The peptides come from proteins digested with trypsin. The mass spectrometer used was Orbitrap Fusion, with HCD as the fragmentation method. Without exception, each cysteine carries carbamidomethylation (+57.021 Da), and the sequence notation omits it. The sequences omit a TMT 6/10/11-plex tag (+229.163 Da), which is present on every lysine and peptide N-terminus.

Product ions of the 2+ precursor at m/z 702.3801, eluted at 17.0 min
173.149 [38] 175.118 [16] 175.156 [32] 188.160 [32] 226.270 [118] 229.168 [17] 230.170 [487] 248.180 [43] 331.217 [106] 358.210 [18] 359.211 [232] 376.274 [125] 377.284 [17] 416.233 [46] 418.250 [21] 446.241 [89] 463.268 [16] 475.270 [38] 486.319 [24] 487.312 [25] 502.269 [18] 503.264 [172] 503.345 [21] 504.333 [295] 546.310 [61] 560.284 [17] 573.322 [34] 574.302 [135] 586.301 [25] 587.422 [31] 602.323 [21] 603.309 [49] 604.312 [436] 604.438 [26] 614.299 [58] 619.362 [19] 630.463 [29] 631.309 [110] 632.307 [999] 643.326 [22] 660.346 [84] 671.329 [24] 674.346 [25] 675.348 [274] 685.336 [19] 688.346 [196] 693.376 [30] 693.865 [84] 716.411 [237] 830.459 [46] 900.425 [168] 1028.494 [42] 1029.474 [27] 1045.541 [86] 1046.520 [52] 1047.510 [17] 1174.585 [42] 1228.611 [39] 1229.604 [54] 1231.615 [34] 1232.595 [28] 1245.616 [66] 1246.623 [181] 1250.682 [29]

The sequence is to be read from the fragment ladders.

In neutral form, the 2+ precursor at m/z 702.3801 has a mass of 1402.746 Da.

The y ions, taken from the C-terminus, build up from water plus a proton (19.018):
y1 376.274: +357.256 = K(+229.16)
y2 504.333: +128.059 = Q
y3 619.362: +115.029 = D
y4 716.411: +97.049 = P
y5 830.459: +114.048 = N
y7 1045.541: +215.082 = possibly N + T, or Q + S (order not shown)
Taking the last y ion from MH+ leaves 358.21 = E with the terminal +229.16

Beginning at a proton (1.007), read the b ions from the N-terminus:
b1 359.211: +358.204 = E with the terminal +229.16
b2 446.241: +87.030 = S
b3 574.302: +128.061 = Q
b4 688.346: +114.044 = N
b6 900.425: +212.079 = possibly D + P (order not shown)
b7 1028.494: +128.069 = Q
Remaining mass between the last b ion and MH+ - H2O: 357.25 = K(+229.16)

ESQNPDQK, calculated mass 1402.746 Da, is the peptide that was matched.

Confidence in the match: confident
Matched peaks: tag ion = 230.17, a(1) = 331.22, b(1) = 359.21, y(1) = 376.27, a(2) = 418.25, b(2) = 446.24, y(2)-18 = 486.32, y(2)-17 = 487.31, y(2) = 504.33, a(3) = 546.31, b(3) = 574.30, y(3) = 619.36, a(4) = 660.35, b(4)-17 = 671.33, b(4) = 688.35, precursor-18(2+) = 693.38, precursor-17(2+) = 693.87, y(4) = 716.41, y(5) = 830.46, b(6) = 900.43, b(7) = 1028.49, y(7) = 1045.54